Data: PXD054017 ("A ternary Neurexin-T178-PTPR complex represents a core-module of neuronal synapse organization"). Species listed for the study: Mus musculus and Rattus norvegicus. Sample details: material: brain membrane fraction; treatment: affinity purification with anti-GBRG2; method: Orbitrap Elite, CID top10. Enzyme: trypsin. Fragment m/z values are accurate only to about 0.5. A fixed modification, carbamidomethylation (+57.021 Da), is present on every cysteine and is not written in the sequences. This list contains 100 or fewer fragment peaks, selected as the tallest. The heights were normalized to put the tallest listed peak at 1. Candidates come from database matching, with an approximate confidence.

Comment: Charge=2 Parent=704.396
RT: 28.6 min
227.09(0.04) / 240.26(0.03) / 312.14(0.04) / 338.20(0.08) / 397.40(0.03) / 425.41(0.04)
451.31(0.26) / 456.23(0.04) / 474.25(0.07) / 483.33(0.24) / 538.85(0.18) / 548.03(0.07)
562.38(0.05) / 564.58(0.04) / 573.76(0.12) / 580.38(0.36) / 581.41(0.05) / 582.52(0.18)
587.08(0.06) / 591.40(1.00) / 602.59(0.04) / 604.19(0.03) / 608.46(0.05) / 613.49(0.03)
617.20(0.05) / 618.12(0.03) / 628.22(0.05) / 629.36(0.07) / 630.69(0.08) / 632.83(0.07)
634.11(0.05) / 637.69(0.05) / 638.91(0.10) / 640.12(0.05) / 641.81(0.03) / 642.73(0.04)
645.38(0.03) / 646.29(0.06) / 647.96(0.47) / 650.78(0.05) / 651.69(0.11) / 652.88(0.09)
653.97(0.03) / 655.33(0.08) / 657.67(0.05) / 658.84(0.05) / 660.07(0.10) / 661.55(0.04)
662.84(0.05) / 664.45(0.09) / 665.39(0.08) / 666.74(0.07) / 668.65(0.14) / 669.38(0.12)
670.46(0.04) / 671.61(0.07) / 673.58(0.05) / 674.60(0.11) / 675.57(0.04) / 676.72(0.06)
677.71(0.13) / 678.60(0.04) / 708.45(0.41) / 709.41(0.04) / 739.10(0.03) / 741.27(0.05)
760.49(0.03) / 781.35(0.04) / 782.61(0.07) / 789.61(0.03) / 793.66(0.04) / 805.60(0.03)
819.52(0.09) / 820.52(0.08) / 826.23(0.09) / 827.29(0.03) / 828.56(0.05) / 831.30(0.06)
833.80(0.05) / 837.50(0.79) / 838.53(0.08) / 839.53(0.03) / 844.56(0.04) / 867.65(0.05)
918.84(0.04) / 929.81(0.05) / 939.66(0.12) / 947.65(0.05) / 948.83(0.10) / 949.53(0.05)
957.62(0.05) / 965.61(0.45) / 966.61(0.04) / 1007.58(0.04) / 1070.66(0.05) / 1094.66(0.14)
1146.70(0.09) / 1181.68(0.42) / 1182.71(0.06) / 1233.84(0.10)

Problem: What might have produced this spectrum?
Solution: LLSEKEKEIYR (prob. 99%)

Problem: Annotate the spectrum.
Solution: 338.20 = y2, 451.31 = y3, 580.38 = y4, 708.45 = y5, 837.50 = y6, 965.61 = y7, 483.33 = y7 2+, 1094.66 = y8, 1181.68 = y9, 591.40 = y9 2+, 647.96 = y10 2+, 828.56 = b7, 957.62 = b8, 1070.66 = b9, 1233.84 = b10, 562.38 = y4-H2O, 819.52 = y6-H2O, 947.65 = y7-H2O, 538.85 = y8-H2O 2+, 582.52 = y9-H2O 2+, 638.91 = y10-H2O 2+, 939.66 = b8-H2O, 581.41 = y4 13C, 709.41 = y5 13C, 838.53 = y6 13C, 966.61 = y7 13C, 1182.71 = y9 13C

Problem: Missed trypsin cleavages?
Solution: 2: after K5 and K7.

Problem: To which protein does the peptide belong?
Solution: Ryanodine receptor 2 (Ryr2, E9Q401, Mus musculus), residues 2761 to 2771 (other genes whose proteins hold it: 1).